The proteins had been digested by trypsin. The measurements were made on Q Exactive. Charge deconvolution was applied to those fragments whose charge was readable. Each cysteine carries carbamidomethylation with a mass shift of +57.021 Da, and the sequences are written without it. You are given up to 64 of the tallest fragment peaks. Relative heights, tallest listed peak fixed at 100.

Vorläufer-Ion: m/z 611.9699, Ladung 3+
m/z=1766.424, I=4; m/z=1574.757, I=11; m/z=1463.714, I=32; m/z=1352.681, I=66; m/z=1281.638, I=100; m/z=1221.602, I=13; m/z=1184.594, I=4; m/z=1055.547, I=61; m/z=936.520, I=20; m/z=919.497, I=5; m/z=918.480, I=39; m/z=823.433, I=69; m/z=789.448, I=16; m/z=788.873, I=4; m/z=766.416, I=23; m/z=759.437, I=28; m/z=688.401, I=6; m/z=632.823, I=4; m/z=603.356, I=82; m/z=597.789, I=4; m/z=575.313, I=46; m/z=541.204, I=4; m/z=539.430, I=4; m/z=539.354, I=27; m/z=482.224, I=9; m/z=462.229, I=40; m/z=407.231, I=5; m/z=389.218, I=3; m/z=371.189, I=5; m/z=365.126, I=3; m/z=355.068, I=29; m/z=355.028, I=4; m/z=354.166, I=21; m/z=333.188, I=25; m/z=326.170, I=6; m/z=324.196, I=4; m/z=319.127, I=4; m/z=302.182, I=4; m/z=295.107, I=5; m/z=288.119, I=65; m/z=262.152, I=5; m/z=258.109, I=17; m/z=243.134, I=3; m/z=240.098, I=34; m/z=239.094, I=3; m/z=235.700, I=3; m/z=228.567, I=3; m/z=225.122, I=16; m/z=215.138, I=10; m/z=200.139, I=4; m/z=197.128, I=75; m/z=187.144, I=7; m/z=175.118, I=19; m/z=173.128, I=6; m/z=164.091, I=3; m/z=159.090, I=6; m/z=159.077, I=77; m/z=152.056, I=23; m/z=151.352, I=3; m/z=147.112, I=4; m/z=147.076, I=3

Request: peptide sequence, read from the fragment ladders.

The 3+ precursor ion, m/z 611.9699, has neutral mass 1832.888 Da.

Start at 19.018 (water plus a proton) and follow the y series from the C-terminus:
y1 175.118: +156.100 = R
y2 262.152: +87.034 = S
y3 333.188: +71.036 = A
y4 462.229: +129.041 = E
y5 575.313: +113.084 = L/I
y6 688.401: +113.088 = L/I
y7 789.448: +101.047 = T
y8 918.480: +129.032 = E
y9 1055.547: +137.067 = H
y10 1184.594: +129.047 = E
y11 1281.638: +97.044 = P
y12 1352.681: +71.043 = A
How far from the last y ion to MH+? 481.21 = a gap of unknown composition

Take a proton (1.007) as the start and read the b series from the N-terminus:
b? 225.122: +224.115 = a gap of unknown composition
b? 354.166: +129.044 = E
b? 482.224: +128.058 = Q

The steps fix [224.115 Da]EQAPEHETLLEASR, where a mass stands for residues that they leave open. L = Leu or Ile.

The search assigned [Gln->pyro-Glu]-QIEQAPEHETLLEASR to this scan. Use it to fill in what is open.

Gap 224.115 -> [Gln->pyro-Glu]-QI (224.116)
Peptide mass: 1832.890 Da (calculated).

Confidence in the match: 0.99
Explained peaks:
y11 1281.638
int AS 159.077
a2 197.128
y12 1352.681
int EAS 288.119
y9 1055.547
y5 575.313
y4 462.229
y8 918.480
int EQ-H2O 240.098
y13-NH3 1463.714
y3 333.188
b3 354.166
y1 175.118
int EQ 258.109
b2 225.122
y7 789.448
int TL 215.138
b4 482.224
int TL-CO 187.144
a3 326.170
y6 688.401
int IEQ 371.189
y2 262.152
y10 1184.594
int IE 243.134